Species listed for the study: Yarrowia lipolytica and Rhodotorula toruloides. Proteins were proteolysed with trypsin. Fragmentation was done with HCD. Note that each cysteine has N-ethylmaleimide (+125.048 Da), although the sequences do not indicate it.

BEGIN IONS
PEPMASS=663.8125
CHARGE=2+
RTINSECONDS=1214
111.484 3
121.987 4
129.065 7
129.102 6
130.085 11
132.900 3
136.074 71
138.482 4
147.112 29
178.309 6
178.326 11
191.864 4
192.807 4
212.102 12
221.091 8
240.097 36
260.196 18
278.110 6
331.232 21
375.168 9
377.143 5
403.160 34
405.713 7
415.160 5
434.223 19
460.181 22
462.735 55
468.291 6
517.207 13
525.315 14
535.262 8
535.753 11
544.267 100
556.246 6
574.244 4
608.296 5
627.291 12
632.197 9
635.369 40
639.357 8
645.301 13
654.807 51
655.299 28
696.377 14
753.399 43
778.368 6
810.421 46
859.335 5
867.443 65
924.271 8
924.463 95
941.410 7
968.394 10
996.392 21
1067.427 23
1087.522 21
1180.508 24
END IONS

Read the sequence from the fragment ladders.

Precursor record: m/z 663.8125 | charge 2+ | neutral mass 1325.610 Da.

y ladder from the C-terminus, baseline water + proton = 19.018:
y1 147.112: +128.094 = K
y2 260.196: +113.084 = L/I
y3 331.232: +71.036 = A
y4 468.291: +137.059 = H
y5 525.315: +57.024 = G
y6 639.357: +114.042 = N
y7 696.377: +57.020 = G
y8 753.399: +57.022 = G
y9 810.421: +57.022 = G
y10 867.443: +57.022 = G
y11 924.463: +57.020 = G
y12 1087.522: +163.059 = Y
Subtracting the last y ion from MH+: 239.10 = an unresolved gap

b series (read from the N-terminus; start 1.007, a proton):
b? 240.097: +239.090 = an unresolved gap
b? 403.160: +163.063 = Y
b? 460.181: +57.021 = G
b? 517.207: +57.026 = G
b? 859.335: +342.128 = an unresolved gap
b? 996.392: +137.057 = H
b? 1067.427: +71.035 = A
b? 1180.508: +113.081 = L/I
Going from the last b ion to the whole peptide (MH+ minus water): 128.10 = K

Partial sequence: <gap 239.090>YGGGGGNGHALK. L stands for leucine or isoleucine, which have the same mass.

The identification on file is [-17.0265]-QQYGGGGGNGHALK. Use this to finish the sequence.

[-17.0265]-QQ accounts for the 239.090 gap (calc. 239.091).
The peptide's calculated mass is 1325.611 Da.

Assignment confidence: 99%
Assigned peaks: 147.11 [y1], 260.20 [y2], 331.23 [y3], 468.29 [y4], 525.32 [y5], 639.36 [y6], 696.38 [y7], 753.40 [y8], 810.42 [y9], 405.71 [y9 2+], 867.44 [y10], 434.22 [y10 2+], 924.46 [y11], 462.74 [y11 2+], 1087.52 [y12], 544.27 [y12 2+], 608.30 [y13 2+], 240.10 [b2], 403.16 [b3], 460.18 [b4], 517.21 [b5], 859.34 [b10], 996.39 [b11], 1067.43 [b12], 1180.51 [b13], 129.10 [y1-H2O], 130.09 [y1-NH3], 535.75 [y12-NH3 2+], 212.10 [a2], 375.17 [a3], 968.39 [a11], 654.81 [precursor-H2O 2+], 655.30 [precursor-NH3 2+], 221.09 [int(YG)], 136.07 [immonium Y]